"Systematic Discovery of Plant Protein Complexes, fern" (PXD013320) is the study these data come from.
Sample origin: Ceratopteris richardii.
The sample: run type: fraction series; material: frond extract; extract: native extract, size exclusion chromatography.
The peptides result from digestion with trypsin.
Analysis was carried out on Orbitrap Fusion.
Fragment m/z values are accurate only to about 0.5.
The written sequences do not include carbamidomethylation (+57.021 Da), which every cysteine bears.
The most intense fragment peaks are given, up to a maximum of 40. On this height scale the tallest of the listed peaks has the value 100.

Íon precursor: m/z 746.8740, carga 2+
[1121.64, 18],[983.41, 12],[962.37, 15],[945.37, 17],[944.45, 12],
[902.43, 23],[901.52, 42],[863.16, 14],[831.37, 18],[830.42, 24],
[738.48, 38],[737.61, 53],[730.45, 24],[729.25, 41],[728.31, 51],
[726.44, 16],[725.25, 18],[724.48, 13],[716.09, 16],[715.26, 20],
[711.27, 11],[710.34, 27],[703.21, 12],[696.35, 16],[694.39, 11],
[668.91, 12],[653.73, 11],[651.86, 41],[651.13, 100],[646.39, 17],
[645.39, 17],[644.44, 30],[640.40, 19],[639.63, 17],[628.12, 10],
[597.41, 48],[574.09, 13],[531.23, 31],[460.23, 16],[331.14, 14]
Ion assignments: y(3) +VGR 331.14; y(4) +E 460.23; y(5) +A 531.23; y(6) +L 644.44; y(7) +A 715.26; y(8) +D 830.42; y(9) +A 901.52; y(11) +GY 1121.64; b(10) 962.37; b(6)-H2O 574.09; b(7)-NH3 646.39; b(10)-H2O 944.45; b(10)-NH3 945.37; parent-H2O++ 737.61; y(9) isotope 902.43
Top candidate: SVANGYADALAEVGR, confident
Calculated monoisotopic mass: 1491.7318 Da; Error: +1.1 ppm; Bonds covered: 8 of 14; Source protein: Uncharacterized protein (KP509_27G011900, A0A8T2RGC4); Residues: 81-95